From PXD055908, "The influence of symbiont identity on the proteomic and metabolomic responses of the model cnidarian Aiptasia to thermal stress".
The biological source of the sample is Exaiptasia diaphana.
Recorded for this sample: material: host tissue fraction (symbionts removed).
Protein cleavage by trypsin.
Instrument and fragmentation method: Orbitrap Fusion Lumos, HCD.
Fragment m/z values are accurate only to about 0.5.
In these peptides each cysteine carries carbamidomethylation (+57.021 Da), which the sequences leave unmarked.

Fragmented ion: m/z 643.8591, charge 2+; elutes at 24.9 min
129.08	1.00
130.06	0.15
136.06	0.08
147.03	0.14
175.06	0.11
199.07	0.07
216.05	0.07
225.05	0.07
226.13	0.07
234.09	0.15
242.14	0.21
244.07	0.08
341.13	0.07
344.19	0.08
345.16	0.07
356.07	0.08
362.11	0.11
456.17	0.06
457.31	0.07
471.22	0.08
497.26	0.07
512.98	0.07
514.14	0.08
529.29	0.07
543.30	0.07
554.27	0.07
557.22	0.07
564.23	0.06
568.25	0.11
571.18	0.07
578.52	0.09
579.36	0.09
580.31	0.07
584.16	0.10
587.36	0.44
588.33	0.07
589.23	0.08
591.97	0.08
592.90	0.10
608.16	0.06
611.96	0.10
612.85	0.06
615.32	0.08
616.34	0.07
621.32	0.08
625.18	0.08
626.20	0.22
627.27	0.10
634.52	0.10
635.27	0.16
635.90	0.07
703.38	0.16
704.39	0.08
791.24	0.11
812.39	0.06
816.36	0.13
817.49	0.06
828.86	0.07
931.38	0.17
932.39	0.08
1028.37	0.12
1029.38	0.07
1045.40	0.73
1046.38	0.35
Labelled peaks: y1-H2O at 129.08, y1 at 147.03, y2-H2O at 216.05, b2-NH3 at 225.05, y2 at 234.09, b2 at 242.14, y3-H2O at 344.19, b3 at 356.07, y3 at 362.11, b4 at 471.22, y9-H2O^2 at 514.14, b5 at 584.16, y10^2 at 587.36, y5 at 589.23, y6 at 703.38, y6+i at 704.39, b7 at 812.39, y7 at 816.36, y7+i at 817.49, y8 at 931.38, y8+i at 932.39, y9-NH3 at 1028.37, y9-NH3+i at 1029.38, y9 at 1045.40, y9+i at 1046.38
Putative IDs:
#1 LKNDLNNLQSK | 99%
Modifications: none | Share of listed intensity explained: 58% | Cleavages seen: 10 of 10 | Observed mass: 1285.704 Da